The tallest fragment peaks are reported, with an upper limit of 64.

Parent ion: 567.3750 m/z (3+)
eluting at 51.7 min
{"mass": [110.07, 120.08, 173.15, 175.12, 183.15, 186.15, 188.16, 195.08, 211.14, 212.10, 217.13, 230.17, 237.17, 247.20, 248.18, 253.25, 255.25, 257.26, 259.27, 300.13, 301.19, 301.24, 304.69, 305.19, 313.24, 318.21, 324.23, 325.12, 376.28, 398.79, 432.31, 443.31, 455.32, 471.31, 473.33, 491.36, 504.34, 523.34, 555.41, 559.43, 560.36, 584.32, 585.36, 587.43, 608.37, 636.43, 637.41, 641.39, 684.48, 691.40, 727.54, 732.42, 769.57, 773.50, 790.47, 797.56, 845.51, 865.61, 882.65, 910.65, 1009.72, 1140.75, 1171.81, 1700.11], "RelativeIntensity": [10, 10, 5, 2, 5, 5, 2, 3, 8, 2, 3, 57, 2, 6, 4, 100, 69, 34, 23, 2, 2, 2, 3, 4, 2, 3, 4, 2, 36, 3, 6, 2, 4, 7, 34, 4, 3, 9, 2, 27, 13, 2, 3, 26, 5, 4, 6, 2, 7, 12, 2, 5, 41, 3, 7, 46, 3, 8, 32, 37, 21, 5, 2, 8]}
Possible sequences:
* [TMT6plex]-K[TMT6plex]PLIVMSPK[TMT6plex] (confidence 99%)
PTMs: a TMT 6/10/11-plex tag on the N-terminus, a TMT 6/10/11-plex tag on K1 and a TMT 6/10/11-plex tag on K9
Calculated mass: 1699.1039 Da
Explained intensity: 52%
Residues the ladder does not order: none
Fragment annotation: 376.28 = y(1) +K[TMT6plex], 473.33 = y(2) +P, 237.17 = y(2)^2+, 560.36 = y(3) +S, 691.40 = y(4) +M, 790.47 = y(5) +V, 587.43 = b(1) +[TMT6plex]-K[TMT6plex], 684.48 = b(2) +P, 797.56 = b(3) +L, 910.65 = b(4) +I, 1009.72 = b(5) +V, 1140.75 = b(6) +M, 455.32 = y(2)-H2O, 559.43 = a(1), 769.57 = a(3), 882.65 = a(4), 1700.11 = prec, 324.23 = internal-PLI, 230.17 = whole tag

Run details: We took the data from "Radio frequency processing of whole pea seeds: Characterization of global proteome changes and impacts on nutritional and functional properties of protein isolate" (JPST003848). The origin of the sample is Lathyrus oleraceus subsp. oleraceus. Sample conditions: material: seed protein isolate. Proteins were subjected to digestion with trypsin. Acquired on Q Exactive.